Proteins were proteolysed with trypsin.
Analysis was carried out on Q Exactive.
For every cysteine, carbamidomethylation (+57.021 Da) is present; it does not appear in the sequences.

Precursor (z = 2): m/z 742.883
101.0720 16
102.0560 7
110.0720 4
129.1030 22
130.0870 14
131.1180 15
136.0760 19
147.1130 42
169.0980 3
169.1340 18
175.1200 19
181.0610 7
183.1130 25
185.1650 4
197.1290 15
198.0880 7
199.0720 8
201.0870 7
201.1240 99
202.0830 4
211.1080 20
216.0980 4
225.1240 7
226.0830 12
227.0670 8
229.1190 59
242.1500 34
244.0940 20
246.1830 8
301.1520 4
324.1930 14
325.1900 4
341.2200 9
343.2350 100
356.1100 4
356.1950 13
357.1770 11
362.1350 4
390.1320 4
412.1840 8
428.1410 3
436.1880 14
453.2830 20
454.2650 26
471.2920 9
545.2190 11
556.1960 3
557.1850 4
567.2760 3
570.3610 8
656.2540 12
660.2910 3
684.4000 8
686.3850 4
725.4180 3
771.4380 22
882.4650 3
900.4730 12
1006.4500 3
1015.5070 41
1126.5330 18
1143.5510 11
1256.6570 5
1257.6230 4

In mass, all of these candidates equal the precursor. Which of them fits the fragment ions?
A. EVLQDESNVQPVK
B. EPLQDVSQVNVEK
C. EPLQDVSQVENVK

Answer: A
Matched b and y ions per candidate: 12 for A, 1 for B and 2 for C.

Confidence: confident
Labelled peaks: imm(Q) 101.0720 | a1 102.0560 | y1-H2O 129.1030 | y1-NH3 130.0870 | y1 147.1130 | internal-PV-CO 169.1340 | internal-PV 197.1290 | a2 201.1240 | internal-SN 202.0830 | b2-H2O 211.1080 | internal-QD-CO 216.0980 | b2 229.1190 | internal-LQ 242.1500 | internal-QD 244.0940 | y2 246.1830 | internal-SNV 301.1520 | b3-H2O 324.1930 | internal-VQP 325.1900 | internal-VLQ 341.2200 | y3 343.2350 | internal-LQD 357.1770 | y4-H2O 453.2830 | y4-NH3 454.2650 | y4 471.2920 | b5-H2O 567.2760 | y5 570.3610 | y6 684.4000 | y7 771.4380 | y8-H2O 882.4650 | y8 900.4730 | y9 1015.5070 | y10-NH3 1126.5330 | y10 1143.5510 | y11 1256.6570